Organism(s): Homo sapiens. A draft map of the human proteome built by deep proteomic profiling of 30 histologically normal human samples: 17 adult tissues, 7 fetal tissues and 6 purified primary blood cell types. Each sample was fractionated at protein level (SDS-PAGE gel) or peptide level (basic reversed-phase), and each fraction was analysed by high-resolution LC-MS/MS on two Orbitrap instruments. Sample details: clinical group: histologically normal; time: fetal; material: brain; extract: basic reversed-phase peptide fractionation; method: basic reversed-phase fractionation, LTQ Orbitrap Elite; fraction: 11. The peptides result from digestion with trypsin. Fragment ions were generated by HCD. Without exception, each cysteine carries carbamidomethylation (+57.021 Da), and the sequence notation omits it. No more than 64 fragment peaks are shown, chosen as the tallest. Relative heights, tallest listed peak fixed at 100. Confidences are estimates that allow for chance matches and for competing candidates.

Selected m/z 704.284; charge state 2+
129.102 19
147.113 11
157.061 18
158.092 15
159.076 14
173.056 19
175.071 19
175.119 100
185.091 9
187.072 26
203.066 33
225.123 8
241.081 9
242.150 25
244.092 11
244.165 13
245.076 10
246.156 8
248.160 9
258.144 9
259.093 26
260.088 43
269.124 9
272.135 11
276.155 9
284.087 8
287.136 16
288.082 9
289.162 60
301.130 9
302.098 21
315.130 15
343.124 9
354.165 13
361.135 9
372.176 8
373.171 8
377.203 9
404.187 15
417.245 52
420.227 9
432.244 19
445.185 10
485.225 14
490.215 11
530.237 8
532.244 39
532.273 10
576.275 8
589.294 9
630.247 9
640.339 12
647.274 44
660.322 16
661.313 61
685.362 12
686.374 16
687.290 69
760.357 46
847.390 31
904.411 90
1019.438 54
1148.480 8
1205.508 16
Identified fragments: 175.119 y1, 289.162 y2, 404.187 y3, 532.244 y4, 647.274 y5, 760.357 y6, 847.390 y7, 904.411 y8, 1019.438 y9, 1148.480 y10, 1205.508 y11, 203.066 b2, 260.088 b3, 158.092 y1-17, 272.135 y2-17, 630.247 y5-17, 175.071 a2, 159.076 GE-28 internal, 173.056 DG internal, 187.072 GE internal, 244.092 DQ internal, 245.076 ED internal, 258.144 GSL internal, 284.087 DGE-18 internal, 302.098 DGE internal, 373.171 DGSL internal
Best hit: SDGEDGSLDQDNR, confident, 99%
Modifications: none
Monoisotopic mass: 1406.5546 Da
Share of listed intensity explained: 56%
Cleavages seen: 11 of 12
Taxon: Homo sapiens
Order taken from the database: S1-D2